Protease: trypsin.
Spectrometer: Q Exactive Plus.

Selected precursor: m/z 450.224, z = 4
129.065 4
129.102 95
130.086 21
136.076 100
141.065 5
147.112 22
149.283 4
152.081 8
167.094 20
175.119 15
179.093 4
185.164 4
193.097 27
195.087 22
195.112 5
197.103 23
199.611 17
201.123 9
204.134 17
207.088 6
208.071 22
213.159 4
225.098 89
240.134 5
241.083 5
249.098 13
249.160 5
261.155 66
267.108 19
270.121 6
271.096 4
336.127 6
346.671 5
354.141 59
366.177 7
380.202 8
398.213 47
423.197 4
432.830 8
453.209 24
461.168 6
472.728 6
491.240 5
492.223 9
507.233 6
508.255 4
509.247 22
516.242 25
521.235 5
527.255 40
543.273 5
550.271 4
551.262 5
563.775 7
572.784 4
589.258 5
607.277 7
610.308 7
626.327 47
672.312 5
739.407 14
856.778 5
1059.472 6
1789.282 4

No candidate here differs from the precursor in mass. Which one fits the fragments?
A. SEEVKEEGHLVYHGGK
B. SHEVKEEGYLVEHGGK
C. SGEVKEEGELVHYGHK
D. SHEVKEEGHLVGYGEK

B - SHEVKEEGYLVEHGGK. Looking at matched b and y ions, we get 6 for A, 13 for B, 2 for C and 7 for D.

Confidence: 0.99
Annotation: {"y1": 147.112, "y2": 204.134, "y3": 261.155, "y4": 398.213, "y4 2+": 199.611, "y5": 527.255, "y6": 626.327, "y7": 739.407, "b2": 225.098, "b3": 354.141, "b4": 453.209, "b9": 1059.472, "b15 3+": 551.262, "y1-H2O": 129.102, "y1-NH3": 130.086, "y4-H2O": 380.202, "y5-H2O": 509.247, "b2-H2O": 207.088, "b3-H2O": 336.127, "b6-H2O 2+": 346.671, "b9-H2O 2+": 521.235, "a2": 197.103, "int(HG-CO)": 167.094, "int(LV-CO)": 185.164, "int(HG)": 195.087, "int(LV)": 213.159, "int(HE-H2O)": 249.098, "int(HE)": 267.108, "int(HEV)": 366.177, "int(VEHG)": 423.197, "imm(Y)": 136.076}